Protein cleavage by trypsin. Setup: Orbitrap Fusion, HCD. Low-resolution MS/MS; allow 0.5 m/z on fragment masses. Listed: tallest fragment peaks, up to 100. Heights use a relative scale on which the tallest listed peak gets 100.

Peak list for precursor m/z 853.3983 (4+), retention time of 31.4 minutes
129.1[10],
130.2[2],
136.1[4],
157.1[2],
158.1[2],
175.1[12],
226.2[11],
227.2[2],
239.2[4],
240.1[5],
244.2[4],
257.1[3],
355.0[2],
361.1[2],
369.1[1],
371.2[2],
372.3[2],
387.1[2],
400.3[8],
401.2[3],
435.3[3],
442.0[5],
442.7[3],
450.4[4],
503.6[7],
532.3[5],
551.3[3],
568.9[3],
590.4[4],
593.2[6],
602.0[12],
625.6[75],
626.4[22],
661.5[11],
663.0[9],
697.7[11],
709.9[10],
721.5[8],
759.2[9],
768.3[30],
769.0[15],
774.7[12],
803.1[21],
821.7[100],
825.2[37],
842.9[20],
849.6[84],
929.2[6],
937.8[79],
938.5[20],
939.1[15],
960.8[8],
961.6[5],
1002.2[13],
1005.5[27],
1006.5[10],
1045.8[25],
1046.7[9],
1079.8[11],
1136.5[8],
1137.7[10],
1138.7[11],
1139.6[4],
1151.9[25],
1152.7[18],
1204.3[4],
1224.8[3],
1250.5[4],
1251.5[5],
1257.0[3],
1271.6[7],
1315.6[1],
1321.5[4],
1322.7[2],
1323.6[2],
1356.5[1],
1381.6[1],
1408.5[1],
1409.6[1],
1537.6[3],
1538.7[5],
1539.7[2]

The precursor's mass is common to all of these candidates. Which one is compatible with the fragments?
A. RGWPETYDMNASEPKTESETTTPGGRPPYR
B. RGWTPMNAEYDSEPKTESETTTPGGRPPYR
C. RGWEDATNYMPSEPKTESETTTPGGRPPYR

Final answer: A, RGWPETYDMNASEPKTESETTTPGGRPPYR.

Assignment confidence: near certain, 99%
Assignments:
129.1 → a1+
136.1 → imm Y
175.1 → y1+
372.3 → a3+
400.3 → b3+
401.2 → b3+ isotope
435.3 → y3+
450.4 → y8++
532.3 → y4+
551.3 → y10++
568.9 → b9++
602.0 → y11++
625.6 → y17+++
661.5 → b11++
697.7 → y19+++
709.9 → y13++
721.5 → y20+++
759.2 → y21+++
774.7 → y14++
803.1 → y22+++
825.2 → y15++
937.8 → y17++
960.8 → b26+++
1002.2 → y18++
1005.5 → b8+
1006.5 → b8+ isotope
1045.8 → y19++
1079.8 → b29+++ or y29-H2O+++
1136.5 → b9+
1250.5 → b10+
1321.5 → b11+
1322.7 → b11+ isotope
1537.6 → b13+